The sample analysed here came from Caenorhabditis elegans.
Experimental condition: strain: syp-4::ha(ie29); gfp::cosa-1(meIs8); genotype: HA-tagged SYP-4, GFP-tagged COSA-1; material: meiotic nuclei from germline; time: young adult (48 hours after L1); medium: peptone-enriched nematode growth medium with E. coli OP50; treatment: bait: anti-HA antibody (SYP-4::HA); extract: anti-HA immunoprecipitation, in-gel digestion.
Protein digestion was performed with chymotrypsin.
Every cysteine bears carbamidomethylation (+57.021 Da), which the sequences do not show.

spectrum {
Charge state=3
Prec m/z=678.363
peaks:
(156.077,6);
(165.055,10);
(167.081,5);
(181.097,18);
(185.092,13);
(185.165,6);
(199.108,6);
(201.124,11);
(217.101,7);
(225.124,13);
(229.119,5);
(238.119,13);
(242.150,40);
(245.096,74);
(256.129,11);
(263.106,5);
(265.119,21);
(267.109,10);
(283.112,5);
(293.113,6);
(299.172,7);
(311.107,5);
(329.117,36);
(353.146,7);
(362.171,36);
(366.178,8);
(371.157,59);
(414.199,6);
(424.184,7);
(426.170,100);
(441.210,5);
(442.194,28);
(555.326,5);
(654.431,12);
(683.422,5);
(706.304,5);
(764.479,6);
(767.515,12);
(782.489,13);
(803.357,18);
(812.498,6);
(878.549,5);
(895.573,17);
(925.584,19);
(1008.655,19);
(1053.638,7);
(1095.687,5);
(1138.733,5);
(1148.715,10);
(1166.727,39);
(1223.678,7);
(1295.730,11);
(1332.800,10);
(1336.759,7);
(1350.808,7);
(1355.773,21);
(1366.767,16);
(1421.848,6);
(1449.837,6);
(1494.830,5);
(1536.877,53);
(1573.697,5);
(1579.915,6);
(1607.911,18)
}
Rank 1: LQGGAKKVIISAPSADAPM[Oxidation]Y (prob. 0.99)
Elemental formula: C90H149N23O28S
Intensity explained: 75%
Cleavages seen: 14 of 19
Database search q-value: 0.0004
Neutral mass: 2032.067 Da
Specificity: one end was not made by the enzyme
Stretches of unproven order: L1-Q2, G4-K6, P13-S14, M19-Y20
Fragment annotation:
y2 329.117
y3 426.170
b2 242.150
b3 299.172
b6 555.326
b7 683.422
b8 782.489
b9 895.573
b10 1008.655
b11 1095.687
b12 1166.727
b14 1350.808
b15 1421.848
b16 1536.877
b17 1607.911
y2-64 265.119
y2-18 311.107
y3-64 362.171
y7-64 706.304
y8-64 803.357
b2-17 225.124
b8-18 764.479
b9-17 878.549
b12-18 1148.715
b14-18 1332.800
a12 1138.733
a17 1579.915
int PS-18 167.081
int PS 185.092
int IS 201.124
int PM[Oxidation]-28 217.101
int SAP-18 238.119
int PM[Oxidation] 245.096
int SAP 256.129
int PSAD 371.157
int PSADA 442.194